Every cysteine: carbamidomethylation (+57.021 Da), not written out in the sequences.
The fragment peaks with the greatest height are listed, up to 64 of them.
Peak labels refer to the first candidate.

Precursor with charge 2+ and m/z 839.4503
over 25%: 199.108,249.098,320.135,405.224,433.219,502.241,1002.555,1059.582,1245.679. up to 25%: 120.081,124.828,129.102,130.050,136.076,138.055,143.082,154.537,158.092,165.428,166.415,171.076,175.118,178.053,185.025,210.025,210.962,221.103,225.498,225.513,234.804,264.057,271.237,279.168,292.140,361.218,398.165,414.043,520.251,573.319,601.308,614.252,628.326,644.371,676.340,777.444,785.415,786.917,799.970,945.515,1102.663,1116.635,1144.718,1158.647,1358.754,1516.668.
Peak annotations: {"y1+": 175.118, "y3+": 361.218, "y7+": 777.444, "y9+": 1002.555, "y10+": 1059.582, "y11+": 1158.647, "y12+": 1245.679, "y13+": 1358.754, "b2+": 249.098, "b3+": 320.135, "b4+": 433.219, "b5+": 520.251, "b7+": 676.340, "y1-NH3+": 158.092, "b5-H2O+": 502.241, "b6-H2O+": 601.308, "a2+": 221.103, "a3+": 292.140, "a4+": 405.224}
ID: [Gln->pyro-Glu]-QHALSVGPQTTTLSVR
Est. probability: 99%
Could also be: none in contention
Modifications: cyclisation to pyroglutamate on the N-terminus
Elemental formula: C72H120N22O24
Theoretical neutral mass: 1676.8846 Da
Explained intensity: 68%
Backbone bonds with an ion: 9 of 15
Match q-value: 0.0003
Protein: Collagen alpha-1(XII) chain (COL12A1, Q99715)
Taxon: Homo sapiens
Precursor neutral mass: 1676.886 Da
Residues whose order the peaks leave open: Q1-H2, P8-Q9, T10-L13, S14-V15

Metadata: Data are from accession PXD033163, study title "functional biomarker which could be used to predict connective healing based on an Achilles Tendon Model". Sample from Homo sapiens. Experimental condition: material: Achilles tendon biopsy; clinical group: acute Achilles tendon rupture; method: C18 nanoLC, Q Exactive HF, data-dependent HCD. The protease used was trypsin. Tandem mass spectra were obtained by HCD.